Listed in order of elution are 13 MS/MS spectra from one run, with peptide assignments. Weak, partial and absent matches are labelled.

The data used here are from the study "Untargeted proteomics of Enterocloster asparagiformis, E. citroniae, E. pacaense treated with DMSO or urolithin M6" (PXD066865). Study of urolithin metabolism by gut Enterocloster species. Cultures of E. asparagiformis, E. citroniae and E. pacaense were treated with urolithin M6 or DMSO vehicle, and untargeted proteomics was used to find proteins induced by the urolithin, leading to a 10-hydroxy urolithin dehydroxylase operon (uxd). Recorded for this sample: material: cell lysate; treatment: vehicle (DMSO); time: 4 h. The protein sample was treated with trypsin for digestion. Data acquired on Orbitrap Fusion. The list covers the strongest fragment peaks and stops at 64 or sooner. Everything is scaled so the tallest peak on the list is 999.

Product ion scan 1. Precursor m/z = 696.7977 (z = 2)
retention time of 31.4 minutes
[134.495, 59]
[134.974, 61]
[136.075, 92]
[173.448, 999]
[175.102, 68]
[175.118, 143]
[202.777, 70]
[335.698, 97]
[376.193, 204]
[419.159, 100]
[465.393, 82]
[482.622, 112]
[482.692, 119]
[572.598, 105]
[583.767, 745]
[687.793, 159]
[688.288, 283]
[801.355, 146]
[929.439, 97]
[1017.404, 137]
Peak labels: nothing assigned
Suggested sequence: not identified

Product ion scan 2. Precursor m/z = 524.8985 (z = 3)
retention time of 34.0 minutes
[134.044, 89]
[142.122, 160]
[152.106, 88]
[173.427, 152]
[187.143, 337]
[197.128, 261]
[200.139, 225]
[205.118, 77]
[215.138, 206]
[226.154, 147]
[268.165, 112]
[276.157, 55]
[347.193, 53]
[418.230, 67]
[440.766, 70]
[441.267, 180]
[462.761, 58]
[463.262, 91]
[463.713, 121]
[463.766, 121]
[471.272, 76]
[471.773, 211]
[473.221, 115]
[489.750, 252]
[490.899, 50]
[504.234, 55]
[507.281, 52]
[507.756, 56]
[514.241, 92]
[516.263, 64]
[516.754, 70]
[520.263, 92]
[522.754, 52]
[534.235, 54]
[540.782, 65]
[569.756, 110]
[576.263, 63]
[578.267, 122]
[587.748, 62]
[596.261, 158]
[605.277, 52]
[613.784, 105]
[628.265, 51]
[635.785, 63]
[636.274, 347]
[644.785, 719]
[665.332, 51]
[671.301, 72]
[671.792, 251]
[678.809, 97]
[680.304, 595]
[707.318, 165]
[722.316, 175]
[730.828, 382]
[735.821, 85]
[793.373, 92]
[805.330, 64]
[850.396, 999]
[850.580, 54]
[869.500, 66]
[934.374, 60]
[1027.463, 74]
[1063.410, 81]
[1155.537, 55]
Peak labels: nothing assigned
Suggested sequence: unassigned

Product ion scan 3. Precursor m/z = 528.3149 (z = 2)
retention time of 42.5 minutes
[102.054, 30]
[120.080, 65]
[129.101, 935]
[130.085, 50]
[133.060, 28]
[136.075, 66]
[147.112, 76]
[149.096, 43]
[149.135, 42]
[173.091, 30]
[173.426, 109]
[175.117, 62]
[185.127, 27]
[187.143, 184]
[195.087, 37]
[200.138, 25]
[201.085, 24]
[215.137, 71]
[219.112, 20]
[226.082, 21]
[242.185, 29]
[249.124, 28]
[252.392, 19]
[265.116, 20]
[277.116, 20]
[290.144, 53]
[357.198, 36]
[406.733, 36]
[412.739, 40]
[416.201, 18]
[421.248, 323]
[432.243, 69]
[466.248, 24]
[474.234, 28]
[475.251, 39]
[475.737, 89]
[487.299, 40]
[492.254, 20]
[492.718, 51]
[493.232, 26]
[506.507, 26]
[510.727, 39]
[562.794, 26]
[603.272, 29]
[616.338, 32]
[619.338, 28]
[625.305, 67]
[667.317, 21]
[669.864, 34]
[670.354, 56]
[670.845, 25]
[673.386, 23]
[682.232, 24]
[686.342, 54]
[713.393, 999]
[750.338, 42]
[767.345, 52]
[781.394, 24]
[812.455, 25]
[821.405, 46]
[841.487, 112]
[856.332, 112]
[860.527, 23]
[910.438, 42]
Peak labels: 102.054 immonium E; 175.117 y1; 187.143 a2; 215.137 b2; 357.198 y6^2; 412.739 y7-NH3^2; 421.248 y7^2; 487.299 y4; 616.338 y5; 713.393 y6; 841.487 y7
Suggested sequence: TLKPEIQAR
Est. probability: 65%
Other possibilities: another sequence or form (confidence 35%)

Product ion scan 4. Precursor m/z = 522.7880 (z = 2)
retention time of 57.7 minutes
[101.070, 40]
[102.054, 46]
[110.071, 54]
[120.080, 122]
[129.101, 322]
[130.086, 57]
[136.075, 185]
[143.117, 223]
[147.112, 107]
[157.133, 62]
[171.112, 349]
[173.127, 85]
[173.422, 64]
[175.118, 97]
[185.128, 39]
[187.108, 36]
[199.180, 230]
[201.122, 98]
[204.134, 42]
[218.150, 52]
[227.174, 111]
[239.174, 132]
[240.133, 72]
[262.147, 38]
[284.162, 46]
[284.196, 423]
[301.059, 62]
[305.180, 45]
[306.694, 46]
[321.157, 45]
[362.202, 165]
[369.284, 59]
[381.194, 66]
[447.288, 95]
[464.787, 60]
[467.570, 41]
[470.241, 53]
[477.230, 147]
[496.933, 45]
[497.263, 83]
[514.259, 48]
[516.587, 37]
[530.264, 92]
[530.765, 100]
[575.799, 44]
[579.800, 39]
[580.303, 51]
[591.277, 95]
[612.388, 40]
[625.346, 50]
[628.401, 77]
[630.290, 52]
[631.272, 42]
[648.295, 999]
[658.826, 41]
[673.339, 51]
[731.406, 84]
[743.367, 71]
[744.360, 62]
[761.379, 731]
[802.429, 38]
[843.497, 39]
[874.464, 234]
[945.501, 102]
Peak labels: nothing assigned
Suggested sequence: unknown

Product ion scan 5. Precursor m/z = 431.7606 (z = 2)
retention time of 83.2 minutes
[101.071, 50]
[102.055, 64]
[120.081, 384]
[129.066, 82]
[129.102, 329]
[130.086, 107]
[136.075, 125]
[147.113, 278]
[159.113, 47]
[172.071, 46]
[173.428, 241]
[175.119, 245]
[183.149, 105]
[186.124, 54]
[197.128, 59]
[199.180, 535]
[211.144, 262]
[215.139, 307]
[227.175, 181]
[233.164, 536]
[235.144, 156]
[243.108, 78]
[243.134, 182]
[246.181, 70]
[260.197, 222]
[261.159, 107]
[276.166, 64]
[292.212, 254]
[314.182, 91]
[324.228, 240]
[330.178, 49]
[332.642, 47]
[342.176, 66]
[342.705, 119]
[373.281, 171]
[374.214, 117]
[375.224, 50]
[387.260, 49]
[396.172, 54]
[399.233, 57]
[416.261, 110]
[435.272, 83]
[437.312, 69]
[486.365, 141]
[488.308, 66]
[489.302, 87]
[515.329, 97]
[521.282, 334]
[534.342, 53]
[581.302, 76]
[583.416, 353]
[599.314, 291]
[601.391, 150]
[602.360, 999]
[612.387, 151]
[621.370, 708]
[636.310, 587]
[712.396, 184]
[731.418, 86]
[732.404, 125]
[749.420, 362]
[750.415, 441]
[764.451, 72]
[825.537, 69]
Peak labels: 101.071 immonium Q; 120.081 immonium F; 175.119 y1; 233.164 a2; 261.159 b2; 330.178 b3-H2O; 399.233 y3-NH3; 416.261 y3; 515.329 y4; 602.360 y5; 731.418 y6-H2O; 732.404 y6-NH3
Suggested sequence: IFSVLQR
Est. probability: 90%
Chemical formula: C40H67N11O10; Mass error: -0.7 ppm; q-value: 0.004; Organism: [Clostridium] asparagiforme
Probably co-isolated: AGNVKELPLIIK (3+, m/z 432.27): 129.066 b2; 147.113 y1; 243.108 b3; 260.197 y2; 342.176 b4; 373.281 y3; 486.365 y4; 583.416 y5; 599.314 b6; 712.396 b7

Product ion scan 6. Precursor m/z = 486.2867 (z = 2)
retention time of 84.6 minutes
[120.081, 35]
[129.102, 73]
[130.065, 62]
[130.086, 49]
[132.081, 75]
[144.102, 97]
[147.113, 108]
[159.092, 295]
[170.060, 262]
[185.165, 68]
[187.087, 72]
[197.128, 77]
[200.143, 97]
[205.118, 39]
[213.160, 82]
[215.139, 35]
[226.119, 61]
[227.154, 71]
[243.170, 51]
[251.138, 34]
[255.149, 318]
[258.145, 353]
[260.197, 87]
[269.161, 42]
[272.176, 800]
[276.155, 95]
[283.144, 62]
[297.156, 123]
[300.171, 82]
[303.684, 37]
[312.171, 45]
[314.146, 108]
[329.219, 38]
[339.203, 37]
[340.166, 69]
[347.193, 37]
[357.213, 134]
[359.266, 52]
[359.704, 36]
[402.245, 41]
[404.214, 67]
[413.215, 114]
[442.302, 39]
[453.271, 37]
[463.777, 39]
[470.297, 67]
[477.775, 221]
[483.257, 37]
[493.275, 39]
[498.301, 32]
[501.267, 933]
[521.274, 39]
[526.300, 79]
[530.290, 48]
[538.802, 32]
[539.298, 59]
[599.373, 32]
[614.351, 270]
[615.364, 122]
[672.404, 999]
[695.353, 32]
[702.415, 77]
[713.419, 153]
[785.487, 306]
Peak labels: 129.102 y1-H2O; 130.086 y1-NH3; 147.113 y1; 159.092 immonium W; 243.170 y2-NH3; 260.197 y2; 272.176 a2; 300.171 b2; 314.146 int. GQQ; 359.266 y3; 413.215 int. GQQV; 470.297 y4-NH3; 477.775 precursor-NH3^2; 672.404 y6; 695.353 b6-NH3; 785.487 y7
Suggested sequence: WIGQQVLK
Est. probability: 90%
Chemical formula: C46H74N12O11; Mass error: -1.2 ppm; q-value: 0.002

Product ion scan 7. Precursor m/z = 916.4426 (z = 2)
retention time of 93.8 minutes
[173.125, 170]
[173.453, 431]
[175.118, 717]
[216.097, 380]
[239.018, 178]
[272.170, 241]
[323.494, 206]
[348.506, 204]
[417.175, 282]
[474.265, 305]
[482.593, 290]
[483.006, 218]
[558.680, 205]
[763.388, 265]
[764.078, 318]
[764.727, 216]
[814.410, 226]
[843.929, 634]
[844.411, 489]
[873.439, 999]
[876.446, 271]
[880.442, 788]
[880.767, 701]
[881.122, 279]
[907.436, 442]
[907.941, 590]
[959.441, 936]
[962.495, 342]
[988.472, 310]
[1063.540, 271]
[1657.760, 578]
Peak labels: nothing assigned
Suggested sequence: unassigned

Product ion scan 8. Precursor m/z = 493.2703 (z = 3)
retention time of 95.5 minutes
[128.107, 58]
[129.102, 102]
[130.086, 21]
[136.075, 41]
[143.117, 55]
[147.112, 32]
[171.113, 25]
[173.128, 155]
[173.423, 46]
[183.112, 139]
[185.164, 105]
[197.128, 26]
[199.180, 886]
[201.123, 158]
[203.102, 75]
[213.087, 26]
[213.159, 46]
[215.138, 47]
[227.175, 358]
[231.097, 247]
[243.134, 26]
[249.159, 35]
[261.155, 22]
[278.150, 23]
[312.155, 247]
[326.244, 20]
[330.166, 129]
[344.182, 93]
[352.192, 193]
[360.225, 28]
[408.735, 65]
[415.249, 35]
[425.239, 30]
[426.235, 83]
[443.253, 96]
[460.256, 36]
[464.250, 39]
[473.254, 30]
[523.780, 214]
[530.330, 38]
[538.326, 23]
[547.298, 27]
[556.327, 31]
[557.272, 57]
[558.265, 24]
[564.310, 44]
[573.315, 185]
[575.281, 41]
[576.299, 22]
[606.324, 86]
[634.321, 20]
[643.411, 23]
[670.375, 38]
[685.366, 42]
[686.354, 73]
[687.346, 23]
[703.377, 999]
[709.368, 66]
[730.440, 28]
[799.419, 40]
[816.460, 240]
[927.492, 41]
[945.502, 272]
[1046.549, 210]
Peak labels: nothing assigned
Suggested sequence: no confident match

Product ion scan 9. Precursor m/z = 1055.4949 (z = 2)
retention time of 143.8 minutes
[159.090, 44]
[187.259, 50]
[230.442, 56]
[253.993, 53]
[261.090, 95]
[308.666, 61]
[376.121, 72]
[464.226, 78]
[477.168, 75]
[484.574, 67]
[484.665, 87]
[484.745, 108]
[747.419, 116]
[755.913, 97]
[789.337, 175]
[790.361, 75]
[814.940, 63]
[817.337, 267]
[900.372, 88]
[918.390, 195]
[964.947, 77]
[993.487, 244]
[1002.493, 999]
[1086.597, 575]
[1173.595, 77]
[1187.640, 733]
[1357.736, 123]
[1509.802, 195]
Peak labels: nothing assigned
Suggested sequence: no confident match

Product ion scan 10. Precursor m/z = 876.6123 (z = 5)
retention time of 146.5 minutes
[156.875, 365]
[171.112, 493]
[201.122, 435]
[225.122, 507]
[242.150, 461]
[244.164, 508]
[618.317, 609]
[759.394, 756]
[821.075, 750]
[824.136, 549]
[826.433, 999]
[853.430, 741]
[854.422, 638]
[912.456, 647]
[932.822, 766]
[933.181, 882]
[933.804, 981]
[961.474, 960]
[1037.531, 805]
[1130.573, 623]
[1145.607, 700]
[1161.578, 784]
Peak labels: nothing assigned
Suggested sequence: unassigned

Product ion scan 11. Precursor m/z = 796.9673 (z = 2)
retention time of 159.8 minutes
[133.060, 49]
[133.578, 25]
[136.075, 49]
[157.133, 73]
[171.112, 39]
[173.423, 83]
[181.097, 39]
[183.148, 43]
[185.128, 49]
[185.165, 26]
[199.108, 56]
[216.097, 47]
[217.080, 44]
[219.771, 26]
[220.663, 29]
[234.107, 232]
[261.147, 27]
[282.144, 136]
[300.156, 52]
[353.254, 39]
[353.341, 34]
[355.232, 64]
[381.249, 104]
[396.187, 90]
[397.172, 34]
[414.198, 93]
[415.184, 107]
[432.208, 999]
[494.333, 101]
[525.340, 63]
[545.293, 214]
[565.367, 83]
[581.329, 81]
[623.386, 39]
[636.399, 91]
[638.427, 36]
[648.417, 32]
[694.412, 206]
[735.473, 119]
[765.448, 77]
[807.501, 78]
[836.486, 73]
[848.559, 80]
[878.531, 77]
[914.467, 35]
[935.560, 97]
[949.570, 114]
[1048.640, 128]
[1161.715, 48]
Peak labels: nothing assigned
Suggested sequence: no confident match

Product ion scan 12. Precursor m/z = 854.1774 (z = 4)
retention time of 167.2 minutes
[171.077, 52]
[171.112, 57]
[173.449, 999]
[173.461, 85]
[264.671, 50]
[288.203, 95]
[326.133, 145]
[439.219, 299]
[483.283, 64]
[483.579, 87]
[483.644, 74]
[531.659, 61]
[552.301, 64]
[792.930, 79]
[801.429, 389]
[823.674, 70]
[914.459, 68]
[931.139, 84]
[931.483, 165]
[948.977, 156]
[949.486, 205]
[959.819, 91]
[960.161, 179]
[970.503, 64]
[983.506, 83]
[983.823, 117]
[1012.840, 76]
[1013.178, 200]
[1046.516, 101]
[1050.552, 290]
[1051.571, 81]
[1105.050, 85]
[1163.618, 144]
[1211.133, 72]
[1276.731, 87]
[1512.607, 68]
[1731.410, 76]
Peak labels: nothing assigned
Suggested sequence: not identified

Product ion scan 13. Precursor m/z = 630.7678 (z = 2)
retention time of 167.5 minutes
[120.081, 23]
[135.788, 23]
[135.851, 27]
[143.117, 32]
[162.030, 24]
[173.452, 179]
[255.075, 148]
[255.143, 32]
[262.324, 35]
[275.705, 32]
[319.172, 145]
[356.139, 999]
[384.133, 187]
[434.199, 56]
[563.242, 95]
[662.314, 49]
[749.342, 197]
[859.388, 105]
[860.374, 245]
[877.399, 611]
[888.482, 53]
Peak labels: nothing assigned
Suggested sequence: none found